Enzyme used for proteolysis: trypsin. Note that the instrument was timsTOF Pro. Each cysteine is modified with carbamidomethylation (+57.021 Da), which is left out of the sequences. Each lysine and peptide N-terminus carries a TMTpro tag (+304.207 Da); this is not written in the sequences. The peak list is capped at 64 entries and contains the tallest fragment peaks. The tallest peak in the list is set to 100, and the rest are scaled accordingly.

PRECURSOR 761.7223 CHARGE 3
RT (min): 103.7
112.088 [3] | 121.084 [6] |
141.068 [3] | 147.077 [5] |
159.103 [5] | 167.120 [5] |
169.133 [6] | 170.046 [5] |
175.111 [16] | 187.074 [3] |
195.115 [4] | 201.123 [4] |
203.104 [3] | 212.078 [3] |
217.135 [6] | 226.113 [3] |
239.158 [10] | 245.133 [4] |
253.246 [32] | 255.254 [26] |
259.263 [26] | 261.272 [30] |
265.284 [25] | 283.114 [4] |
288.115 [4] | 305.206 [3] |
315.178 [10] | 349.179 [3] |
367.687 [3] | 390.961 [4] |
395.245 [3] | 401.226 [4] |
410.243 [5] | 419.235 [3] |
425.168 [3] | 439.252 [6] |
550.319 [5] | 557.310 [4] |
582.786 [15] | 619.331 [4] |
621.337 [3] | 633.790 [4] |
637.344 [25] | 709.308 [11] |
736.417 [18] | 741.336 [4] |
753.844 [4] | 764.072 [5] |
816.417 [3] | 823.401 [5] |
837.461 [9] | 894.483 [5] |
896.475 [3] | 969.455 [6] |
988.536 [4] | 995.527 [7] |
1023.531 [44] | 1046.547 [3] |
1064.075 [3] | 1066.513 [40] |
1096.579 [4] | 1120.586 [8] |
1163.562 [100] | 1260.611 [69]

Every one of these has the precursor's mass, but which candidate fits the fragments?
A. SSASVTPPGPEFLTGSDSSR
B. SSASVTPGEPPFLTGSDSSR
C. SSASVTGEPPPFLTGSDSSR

Answer: C (SSASVTGEPPPFLTGSDSSR). Counting the matched b and y ions gives 7 for A, 10 for B and 13 for C.

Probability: 0.99
What each peak is:
349.179,y(3)
709.308,y(7)
969.455,y(9)
1066.513,y(10)
1163.562,y(11)
1260.611,y(12)
550.319,b(3)
637.344,b(4)
736.417,b(5)
837.461,b(6)
894.483,b(7)
1023.531,b(8)
1120.586,b(9)
619.331,b(4)-H2O
995.527,a(8)
201.123,internal-VT
112.088,Imm-R-NH3